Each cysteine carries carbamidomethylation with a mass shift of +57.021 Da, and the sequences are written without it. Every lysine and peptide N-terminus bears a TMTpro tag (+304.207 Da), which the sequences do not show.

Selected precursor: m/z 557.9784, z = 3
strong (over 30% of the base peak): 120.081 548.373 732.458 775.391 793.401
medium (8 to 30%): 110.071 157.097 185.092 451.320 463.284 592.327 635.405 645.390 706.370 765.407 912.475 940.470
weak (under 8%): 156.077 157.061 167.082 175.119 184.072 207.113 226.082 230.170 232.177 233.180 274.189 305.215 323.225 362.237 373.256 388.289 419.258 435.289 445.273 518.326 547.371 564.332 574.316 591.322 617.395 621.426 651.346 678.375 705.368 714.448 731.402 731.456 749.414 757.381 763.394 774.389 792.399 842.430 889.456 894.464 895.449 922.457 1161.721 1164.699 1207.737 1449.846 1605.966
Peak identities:
451.320	y1
548.373	y2
635.405	y3
732.458	y4
362.237	b1
463.284	b2
592.327	b3
706.370	b4
793.401	b5
940.470	b6
617.395	y3-H2O
714.448	y4-H2O
445.273	b2-H2O
574.316	b3-H2O
775.391	b5-H2O
922.457	b6-H2O
435.289	a2
564.332	a3
678.375	a4
765.407	a5
912.475	a6
157.097	int. PS-CO
167.082	int. PS-H2O
185.092	int. PS
120.081	F immonium
305.215	tag ion
Proposed peptide: GTENSFPSPK - very strong
Modified residues: only the fixed ones
Matched intensity: 83%
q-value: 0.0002
Protein's organism: Rattus norvegicus
Measured neutral mass: 1670.913 Da
Order not shown by the fragments: none

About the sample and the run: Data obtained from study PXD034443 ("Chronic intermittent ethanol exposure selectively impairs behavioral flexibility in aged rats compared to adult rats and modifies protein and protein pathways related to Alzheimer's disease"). The analysed material came from Rattus norvegicus. Conditions of this sample: material: hippocampus; time: young adult (8 weeks old at start); tmt mix: ethanol gavage and water gavage rats; fraction: 3. The digestion used trypsin. Instrument of acquisition: Q Exactive HF.